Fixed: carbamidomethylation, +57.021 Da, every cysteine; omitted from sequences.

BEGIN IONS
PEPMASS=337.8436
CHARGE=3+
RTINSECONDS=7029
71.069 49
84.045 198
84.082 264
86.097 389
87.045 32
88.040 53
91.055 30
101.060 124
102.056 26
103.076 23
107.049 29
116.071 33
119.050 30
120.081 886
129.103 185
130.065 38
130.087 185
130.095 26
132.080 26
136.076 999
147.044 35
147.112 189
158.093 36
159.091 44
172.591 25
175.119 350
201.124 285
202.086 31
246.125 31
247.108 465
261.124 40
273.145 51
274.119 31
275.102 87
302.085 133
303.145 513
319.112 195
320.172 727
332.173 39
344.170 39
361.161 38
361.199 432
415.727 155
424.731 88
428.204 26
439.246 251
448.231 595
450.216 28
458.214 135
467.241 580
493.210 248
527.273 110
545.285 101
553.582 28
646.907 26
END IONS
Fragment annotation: 120.081 is Imm-F, 136.076 is Imm-Y, 158.093 is y1-NH3, 159.091 is Imm-W, 172.591 is y2-NH3++, 175.119 is y1, 246.125 is int(SW-CO), 273.145 is y4++, 274.119 is int(SW), 303.145 is b2-NH3, 320.172 is b2, 344.170 is y2-NH3, 361.199 is y2, 415.727 is y6-H2O++, 424.731 is y6++, 439.246 is a3, 448.231 is y3, 450.216 is b3-NH3, 467.241 is b3, 527.273 is y4-H2O, 545.285 is y4
Peptide candidates:
  YRFPSWR - 99%
PTMs: none | Chemical formula: C49H66N14O10 | Theoretical neutral mass: 1010.5086 Da | Error: +0.3 ppm | Share of listed intensity explained: 62% | Backbone bonds with an ion: 6 of 6 | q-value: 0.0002 | Protein: Fe(2+) transporter FeoB (feoB, O25396) | Protein positions: 430-436 | Taxon: Helicobacter pylori | Measured neutral mass: 1010.509 Da

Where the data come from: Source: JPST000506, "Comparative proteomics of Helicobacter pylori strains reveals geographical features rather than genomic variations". The sample: organism: Helicobacter pylori. Enzymatic digestion was performed using trypsin.